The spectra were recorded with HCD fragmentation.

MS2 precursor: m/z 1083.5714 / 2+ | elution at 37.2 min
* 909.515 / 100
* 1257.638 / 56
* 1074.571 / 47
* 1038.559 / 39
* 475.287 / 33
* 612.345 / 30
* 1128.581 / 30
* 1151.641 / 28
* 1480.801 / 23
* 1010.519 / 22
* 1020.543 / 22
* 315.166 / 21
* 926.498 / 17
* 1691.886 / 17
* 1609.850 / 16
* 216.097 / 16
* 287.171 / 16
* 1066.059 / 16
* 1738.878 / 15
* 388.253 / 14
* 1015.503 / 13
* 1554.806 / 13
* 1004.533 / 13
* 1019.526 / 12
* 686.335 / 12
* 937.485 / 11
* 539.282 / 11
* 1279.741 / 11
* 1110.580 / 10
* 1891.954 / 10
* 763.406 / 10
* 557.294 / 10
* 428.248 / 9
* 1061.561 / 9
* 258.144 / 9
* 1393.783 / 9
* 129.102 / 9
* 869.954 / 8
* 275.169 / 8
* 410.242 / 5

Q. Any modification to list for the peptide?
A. No, nothing to report.

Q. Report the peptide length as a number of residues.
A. A total of 20 residues.

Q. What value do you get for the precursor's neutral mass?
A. Evaluating 2 × (m/z − 1.00728) gives 2165.128 Da.

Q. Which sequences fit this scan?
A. TGGVLEESNKIEPSLHSLQK, high, 99%

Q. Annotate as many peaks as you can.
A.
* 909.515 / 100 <y8>
* 1257.638 / 56 <b12>
* 1074.571 / 47 <p-H2O++>
* 1038.559 / 39 <y9>
* 475.287 / 33 <y4>
* 612.345 / 30 <y5>
* 1128.581 / 30 <b11>
* 1151.641 / 28 <y10>
* 1480.801 / 23 <y13>
* 1010.519 / 22 <b19++>
* 1020.543 / 22 <y9-H2O>
* 315.166 / 21 <b4>
* 926.498 / 17 <y16++>
* 1691.886 / 17 <b16>
* 1609.850 / 16 <y14>
* 216.097 / 16 <b3>
* 287.171 / 16 <a4>
* 1066.059 / 16 <none>
* 1738.878 / 15 <y15>
* 388.253 / 14 <y3>
* 1015.503 / 13 <b10>
* 1554.806 / 13 <b15>
* 1004.533 / 13 <y18++>
* 1019.526 / 12 <none>
* 686.335 / 12 <b7>
* 937.485 / 11 <b18-H2O++>
* 539.282 / 11 <b6-H2O>
* 1279.741 / 11 <y11>
* 1110.580 / 10 <b11-H2O>
* 1891.954 / 10 <b18>
* 763.406 / 10 <none>
* 557.294 / 10 <b6>
* 428.248 / 9 <b5>
* 1061.561 / 9 <none>
* 258.144 / 9 <y2-NH3>
* 1393.783 / 9 <y12>
* 129.102 / 9 <y1-H2O>
* 869.954 / 8 <y15++>
* 275.169 / 8 <y2>
* 410.242 / 5 <b5-H2O>

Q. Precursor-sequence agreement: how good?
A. With a calculated m/z of 1083.5737, the error comes to -2.1 ppm.